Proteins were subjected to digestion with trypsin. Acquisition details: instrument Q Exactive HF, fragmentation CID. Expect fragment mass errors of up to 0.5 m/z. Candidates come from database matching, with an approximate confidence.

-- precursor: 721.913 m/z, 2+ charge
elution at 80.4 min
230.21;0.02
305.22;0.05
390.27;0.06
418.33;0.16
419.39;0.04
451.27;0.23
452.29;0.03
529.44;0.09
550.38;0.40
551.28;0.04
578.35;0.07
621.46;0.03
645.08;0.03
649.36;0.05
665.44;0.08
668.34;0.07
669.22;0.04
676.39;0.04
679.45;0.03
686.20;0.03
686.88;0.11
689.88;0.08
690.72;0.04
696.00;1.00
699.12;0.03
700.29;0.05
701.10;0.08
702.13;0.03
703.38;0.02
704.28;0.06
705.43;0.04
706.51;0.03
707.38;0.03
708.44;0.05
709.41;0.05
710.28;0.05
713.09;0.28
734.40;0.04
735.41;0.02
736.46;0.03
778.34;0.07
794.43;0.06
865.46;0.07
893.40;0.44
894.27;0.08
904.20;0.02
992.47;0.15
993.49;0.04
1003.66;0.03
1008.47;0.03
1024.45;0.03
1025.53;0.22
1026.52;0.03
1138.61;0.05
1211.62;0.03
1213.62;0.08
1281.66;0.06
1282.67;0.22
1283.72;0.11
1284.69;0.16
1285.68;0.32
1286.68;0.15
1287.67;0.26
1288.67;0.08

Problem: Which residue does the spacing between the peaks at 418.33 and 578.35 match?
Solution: The residue mass of cysteine (C) with carbamidomethylation is 160.03, which matches the gap of 160.02.

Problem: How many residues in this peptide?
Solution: It contains 7 residues.

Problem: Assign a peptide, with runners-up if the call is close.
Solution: (+304.21)-LC(+57.02)AEDVK(+304.21) (confidence 99%)

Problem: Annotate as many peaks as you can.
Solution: a1 (390.27) | b1 (418.33) | b1 13C (419.39) | y1 (451.27) | y1 13C (452.29) | y2 (550.38) | y2 13C (551.28) | b2 (578.35) | a3 (621.46) | b3 (649.36) | y3 (665.44) | precursor-H2O++ (713.09) | b4 (778.34) | y4 (794.43) | b5 (893.40) | b5 13C (894.27) | b6 (992.47) | b6 13C (993.49) | y6-NH3 (1008.47) | y6 (1025.53) | y6 13C (1026.52)